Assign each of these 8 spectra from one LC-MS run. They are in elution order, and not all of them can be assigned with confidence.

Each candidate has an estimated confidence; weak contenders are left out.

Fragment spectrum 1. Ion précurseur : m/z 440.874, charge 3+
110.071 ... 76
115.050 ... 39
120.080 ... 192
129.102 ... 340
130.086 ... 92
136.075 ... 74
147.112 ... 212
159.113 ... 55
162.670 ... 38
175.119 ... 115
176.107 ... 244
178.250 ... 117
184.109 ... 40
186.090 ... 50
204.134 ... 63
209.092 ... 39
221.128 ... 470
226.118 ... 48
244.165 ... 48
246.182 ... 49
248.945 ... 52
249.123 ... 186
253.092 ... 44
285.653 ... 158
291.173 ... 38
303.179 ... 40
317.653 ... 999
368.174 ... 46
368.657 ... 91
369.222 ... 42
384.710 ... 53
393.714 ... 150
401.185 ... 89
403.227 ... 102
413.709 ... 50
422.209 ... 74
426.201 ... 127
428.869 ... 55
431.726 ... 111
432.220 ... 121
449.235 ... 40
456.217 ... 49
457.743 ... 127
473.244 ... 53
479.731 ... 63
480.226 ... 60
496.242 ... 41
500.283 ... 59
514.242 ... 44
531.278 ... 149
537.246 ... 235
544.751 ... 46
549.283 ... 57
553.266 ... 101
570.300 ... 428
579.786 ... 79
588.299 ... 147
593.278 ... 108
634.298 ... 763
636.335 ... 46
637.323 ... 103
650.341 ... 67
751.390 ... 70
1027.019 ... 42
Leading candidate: GGTFDHIHDGHK
How sure: 90%
Other possibilities: -
Theoretical neutral mass: 1319.6007 Da | Peptide ends: one end was not made by the enzyme | Order taken from the database: H6-I7, D9-H11
Fragment ions: 110.071 imm H; 115.050 b_2; 120.080 imm F; 129.102 y_1-H2O; 130.086 y_1-NH3; 147.112 y_1; 413.709 y_7-NH3 2+; 422.209 y_7 2+; 456.217 y_4; 479.731 y_8 2+; 544.751 y_9-NH3 2+; 553.266 y_9 2+; 593.278 y_5

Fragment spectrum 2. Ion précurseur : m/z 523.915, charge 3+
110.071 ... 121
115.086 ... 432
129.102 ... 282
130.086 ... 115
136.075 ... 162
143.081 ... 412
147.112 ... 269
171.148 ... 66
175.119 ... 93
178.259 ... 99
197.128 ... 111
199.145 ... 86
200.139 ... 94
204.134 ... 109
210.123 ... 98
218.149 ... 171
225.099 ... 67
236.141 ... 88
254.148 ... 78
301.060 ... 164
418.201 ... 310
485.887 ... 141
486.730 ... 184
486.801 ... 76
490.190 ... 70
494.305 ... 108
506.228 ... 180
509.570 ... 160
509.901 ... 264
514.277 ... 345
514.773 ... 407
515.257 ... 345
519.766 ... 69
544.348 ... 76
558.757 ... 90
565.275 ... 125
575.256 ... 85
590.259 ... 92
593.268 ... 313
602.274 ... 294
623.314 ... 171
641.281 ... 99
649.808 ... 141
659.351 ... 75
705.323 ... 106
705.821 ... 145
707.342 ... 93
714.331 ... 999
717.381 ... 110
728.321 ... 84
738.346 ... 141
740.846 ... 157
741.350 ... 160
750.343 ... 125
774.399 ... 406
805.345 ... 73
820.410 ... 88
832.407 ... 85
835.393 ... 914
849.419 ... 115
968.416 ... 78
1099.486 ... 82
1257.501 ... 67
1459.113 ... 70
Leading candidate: AAELS[Dehydrated]GSHPDYNQAK
How sure: 80%
Other possibilities: -
Fragment ions: 110.071 imm H; 115.086 a_2; 129.102 y_1-H2O; 130.086 y_1-NH3; 136.075 imm Y; 143.081 b_2; 147.112 y_1; 200.139 y_2-H2O; 218.149 y_2; 225.099 int SH; 418.201 y_7 2+; 486.730 y_8 2+; 490.190 int PDYN; 558.757 y_10 2+; 593.268 y_11 2+; 623.314 y_5; 649.808 y_12 2+; 705.323 y_13-H2O 2+; 705.821 y_13-NH3 2+; 714.331 y_13 2+; 738.346 y_6; 740.846 y_14-H2O 2+; 741.350 y_14-H2O 2+ isotope; 835.393 y_7; 1099.486 y_10-NH3

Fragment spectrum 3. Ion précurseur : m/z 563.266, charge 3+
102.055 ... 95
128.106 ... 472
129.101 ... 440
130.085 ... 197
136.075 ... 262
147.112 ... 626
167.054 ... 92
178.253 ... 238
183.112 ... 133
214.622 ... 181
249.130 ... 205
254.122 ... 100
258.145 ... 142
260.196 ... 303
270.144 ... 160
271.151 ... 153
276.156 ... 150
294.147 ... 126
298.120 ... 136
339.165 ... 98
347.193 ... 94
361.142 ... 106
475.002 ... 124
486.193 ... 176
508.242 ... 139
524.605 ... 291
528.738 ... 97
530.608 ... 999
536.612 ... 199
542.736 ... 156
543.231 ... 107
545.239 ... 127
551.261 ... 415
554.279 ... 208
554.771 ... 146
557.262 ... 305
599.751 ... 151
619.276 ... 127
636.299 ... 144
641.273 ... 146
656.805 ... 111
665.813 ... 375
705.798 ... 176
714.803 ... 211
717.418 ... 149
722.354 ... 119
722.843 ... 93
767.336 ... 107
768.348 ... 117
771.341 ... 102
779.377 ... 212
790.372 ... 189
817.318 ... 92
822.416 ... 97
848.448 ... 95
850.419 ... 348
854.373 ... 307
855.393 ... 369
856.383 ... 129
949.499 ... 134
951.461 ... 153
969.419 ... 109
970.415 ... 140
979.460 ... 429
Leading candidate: RRDS[Phospho]GSTMINTELK
How sure: 95%
Other possibilities: -
Theoretical neutral mass: 1686.7760 Da | Order taken from the database: R1-D3, G5-S6, T11-E12
Fragment ions: 102.055 imm E; 129.101 y_1-H2O; 130.085 y_1-NH3; 147.112 y_1; 214.622 b_3 2+; 249.130 b_4-H3PO4 2+; 260.196 y_2; 298.120 b_4 2+; 361.142 b_6-H2O 2+; 486.193 b_8 2+; 530.608 precursor-H3PO4 3+; 542.736 b_9 2+; 554.279 b_5-H3PO4; 557.262 precursor-H2O 3+; 599.751 b_10 2+; 641.273 b_11-H2O 2+; 665.813 b_12-H3PO4 2+; 705.798 b_12-H2O 2+; 714.803 b_12 2+; 717.418 y_6; 722.354 b_13-H3PO4 2+; 771.341 b_13 2+; 848.448 y_7; 949.499 y_8

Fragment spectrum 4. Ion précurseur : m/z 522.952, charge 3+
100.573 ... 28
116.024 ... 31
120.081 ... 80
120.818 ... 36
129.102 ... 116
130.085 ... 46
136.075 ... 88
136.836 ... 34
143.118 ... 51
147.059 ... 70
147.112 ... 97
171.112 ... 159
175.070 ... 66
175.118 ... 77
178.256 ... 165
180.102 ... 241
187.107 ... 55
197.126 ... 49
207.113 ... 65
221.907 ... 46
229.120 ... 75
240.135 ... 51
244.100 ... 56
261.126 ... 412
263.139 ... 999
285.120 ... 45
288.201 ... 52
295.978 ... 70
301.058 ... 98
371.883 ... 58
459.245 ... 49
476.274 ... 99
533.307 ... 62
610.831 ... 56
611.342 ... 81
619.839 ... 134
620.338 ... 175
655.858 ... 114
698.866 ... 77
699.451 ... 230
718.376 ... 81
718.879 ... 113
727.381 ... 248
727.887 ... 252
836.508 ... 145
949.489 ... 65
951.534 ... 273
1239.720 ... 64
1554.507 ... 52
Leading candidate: IGSAC[+71.0371]LN[+0.9840]HGLQILR
How sure: 90%
Other possibilities: -
Fragment ions: 143.118 a_2; 171.112 b_2; 175.118 y_1; 240.135 b_3-H2O; 288.201 y_2; 476.274 y_8 2+; 619.839 y_10 2+; 620.338 y_10 2+ isotope; 698.866 y_12 2+; 699.451 y_6; 718.376 y_13-H2O 2+; 718.879 y_13-H2O 2+ isotope; 727.381 y_13 2+; 727.887 y_13 2+ isotope; 836.508 y_7; 951.534 y_8

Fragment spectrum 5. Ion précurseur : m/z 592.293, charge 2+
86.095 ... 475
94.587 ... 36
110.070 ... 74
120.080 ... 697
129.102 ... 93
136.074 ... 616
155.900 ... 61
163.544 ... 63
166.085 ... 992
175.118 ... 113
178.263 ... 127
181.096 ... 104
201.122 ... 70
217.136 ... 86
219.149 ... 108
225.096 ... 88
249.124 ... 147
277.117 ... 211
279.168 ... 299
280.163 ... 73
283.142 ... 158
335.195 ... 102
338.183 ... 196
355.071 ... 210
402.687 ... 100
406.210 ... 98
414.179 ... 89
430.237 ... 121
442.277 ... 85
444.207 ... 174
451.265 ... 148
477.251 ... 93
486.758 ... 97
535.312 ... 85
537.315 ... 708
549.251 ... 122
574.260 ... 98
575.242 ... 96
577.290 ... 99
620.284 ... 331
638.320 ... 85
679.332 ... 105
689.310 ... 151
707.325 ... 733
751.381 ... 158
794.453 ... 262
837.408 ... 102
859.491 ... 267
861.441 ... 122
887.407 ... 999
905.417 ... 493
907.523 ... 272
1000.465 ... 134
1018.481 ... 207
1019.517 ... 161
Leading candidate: YFTHASPTLF
How sure: 99%
Other possibilities: -
Theoretical neutral mass: 1182.5710 Da | Peptide ends: one end was not made by the enzyme | Order taken from the database: Y1-H4
Fragment ions: 86.095 imm L/I; 110.070 imm H; 120.080 imm F; 136.074 imm Y; 166.085 y_1; 249.124 int FT; 279.168 y_2; 283.142 a_2; 402.687 b_7 2+; 444.207 b_8-H2O 2+; 549.251 b_4; 620.284 b_5; 689.310 b_6-H2O; 707.325 b_6; 887.407 b_8-H2O; 905.417 b_8; 1018.481 b_9

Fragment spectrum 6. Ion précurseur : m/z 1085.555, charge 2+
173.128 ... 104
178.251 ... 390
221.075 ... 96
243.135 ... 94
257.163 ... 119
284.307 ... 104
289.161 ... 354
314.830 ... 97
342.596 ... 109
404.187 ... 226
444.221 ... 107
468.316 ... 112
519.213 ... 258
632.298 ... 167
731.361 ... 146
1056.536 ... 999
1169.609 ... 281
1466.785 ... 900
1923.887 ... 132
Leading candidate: SLSSSNQPSLLPEVVLN[Deamidated]DNR
How sure: 90%
Other possibilities: -
Theoretical neutral mass: 2169.0913 Da | Order taken from the database: S1-Q7, P8-L10, P12-V14, N19-R20
Fragment ions: 173.128 a_2; 289.161 y_2; 404.187 y_3; 519.213 y_4; 632.298 y_5; 731.361 y_6; 1056.536 y_9; 1169.609 y_10; 1466.785 y_13

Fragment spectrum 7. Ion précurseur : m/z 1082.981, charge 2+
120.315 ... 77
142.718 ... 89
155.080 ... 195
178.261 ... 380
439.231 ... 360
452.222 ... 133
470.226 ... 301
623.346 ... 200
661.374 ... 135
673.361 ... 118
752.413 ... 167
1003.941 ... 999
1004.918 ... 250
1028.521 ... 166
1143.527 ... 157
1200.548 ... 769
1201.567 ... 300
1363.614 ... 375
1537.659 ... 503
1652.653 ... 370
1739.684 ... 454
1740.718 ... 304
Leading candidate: SAPGLSDC[+71.0371]YGDEFEALYTR
How sure: 90%
Other possibilities: -
Fragment ions: 155.080 int PG; 439.231 y_3; 470.226 int PGLSD; 623.346 y_5; 1003.941 y_17 2+; 1143.527 y_9; 1200.548 y_10; 1363.614 y_11; 1537.659 y_12

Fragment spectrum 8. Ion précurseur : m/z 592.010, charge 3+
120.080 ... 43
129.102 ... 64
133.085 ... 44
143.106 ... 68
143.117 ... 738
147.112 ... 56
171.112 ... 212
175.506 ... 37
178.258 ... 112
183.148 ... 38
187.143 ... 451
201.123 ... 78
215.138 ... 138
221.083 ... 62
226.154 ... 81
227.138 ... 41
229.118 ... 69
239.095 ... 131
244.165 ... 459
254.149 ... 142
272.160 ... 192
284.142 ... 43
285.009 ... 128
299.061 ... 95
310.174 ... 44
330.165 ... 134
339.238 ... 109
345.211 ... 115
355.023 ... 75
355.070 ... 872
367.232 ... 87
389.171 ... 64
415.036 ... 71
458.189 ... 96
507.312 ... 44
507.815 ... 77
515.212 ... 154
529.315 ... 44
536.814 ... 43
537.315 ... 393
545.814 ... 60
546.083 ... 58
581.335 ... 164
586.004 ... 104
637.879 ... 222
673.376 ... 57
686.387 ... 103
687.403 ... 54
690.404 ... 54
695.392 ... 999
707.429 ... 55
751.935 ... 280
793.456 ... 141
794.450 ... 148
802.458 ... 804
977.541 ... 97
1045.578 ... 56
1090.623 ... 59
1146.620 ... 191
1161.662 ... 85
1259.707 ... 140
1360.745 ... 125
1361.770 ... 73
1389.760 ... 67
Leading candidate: GITIDIALWK[Trimethyl]FETPK
How sure: 85%
Other possibilities: -
Theoretical neutral mass: 1773.0077 Da | Order taken from the database: G1-I2, W9-E12
Fragment ions: 120.080 imm F; 129.102 y_1-H2O; 143.117 a_2; 147.112 y_1; 171.112 b_2; 187.143 int IT-CO; 215.138 int IT; 226.154 y_2-H2O; 227.138 y_2-NH3; 229.118 y_4-NH3 2+; 244.165 y_2; 254.149 b_3-H2O; 272.160 b_3; 330.165 int TID; 345.211 y_3; 367.232 b_4-H2O; 536.814 y_8-H2O 2+; 545.814 y_8 2+; 581.335 y_9 2+; 586.004 precursor-H2O 3+; 637.879 y_10 2+; 686.387 y_11-H2O 2+; 695.392 y_11 2+; 751.935 y_12 2+; 793.456 y_13-H2O 2+; 802.458 y_13 2+; 977.541 y_7; 1090.623 y_8; 1161.662 y_9; 1389.760 y_11

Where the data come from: Experimental condition: organism: Saccharomyces cerevisiae. The enzyme used for digestion was trypsin. Dissociation method: HCD.